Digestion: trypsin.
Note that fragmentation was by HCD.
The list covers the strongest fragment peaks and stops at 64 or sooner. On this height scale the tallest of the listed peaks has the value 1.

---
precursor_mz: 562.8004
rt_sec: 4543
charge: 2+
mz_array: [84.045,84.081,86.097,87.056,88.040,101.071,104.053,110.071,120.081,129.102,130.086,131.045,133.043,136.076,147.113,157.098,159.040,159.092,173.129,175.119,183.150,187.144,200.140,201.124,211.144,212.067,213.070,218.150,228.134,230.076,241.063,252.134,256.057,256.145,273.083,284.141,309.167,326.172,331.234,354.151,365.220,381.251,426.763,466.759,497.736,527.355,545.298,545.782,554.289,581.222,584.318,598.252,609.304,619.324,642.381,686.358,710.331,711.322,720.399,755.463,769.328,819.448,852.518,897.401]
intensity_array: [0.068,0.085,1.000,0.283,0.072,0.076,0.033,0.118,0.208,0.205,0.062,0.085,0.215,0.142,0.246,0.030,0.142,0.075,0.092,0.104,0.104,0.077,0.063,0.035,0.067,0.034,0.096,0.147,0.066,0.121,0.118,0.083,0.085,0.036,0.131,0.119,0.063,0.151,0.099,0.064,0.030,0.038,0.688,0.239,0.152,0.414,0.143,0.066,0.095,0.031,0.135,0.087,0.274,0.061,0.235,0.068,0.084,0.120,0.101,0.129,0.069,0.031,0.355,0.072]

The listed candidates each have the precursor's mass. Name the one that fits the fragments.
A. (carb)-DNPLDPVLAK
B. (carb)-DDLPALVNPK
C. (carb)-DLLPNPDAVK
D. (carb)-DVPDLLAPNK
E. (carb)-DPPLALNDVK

Option: A; peptide: (carb)-DNPLDPVLAK.

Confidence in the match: 0.99
Peak labels:
imm(L/I) 86.097
y_8^2 426.763
y_5 527.355
y_8 852.518
imm(N) 87.056
y_1 147.113
y_6 642.381
y_1-H2O 129.102
PLD internal 326.172
y_2 218.150
b_1 159.040
b_2 273.083
y_7 755.463
PL-CO internal 183.150
y_3 331.234
prec-NH3^2 554.289
b_5 598.252
b_2-NH3 256.057
imm(K-NH3) 84.081
a_1 131.045
imm(D) 88.040
PL internal 211.144
y_2-H2O 200.140
y_1-NH3 130.086
PVLA internal 381.251
y_2-NH3 201.124
b_5-NH3 581.222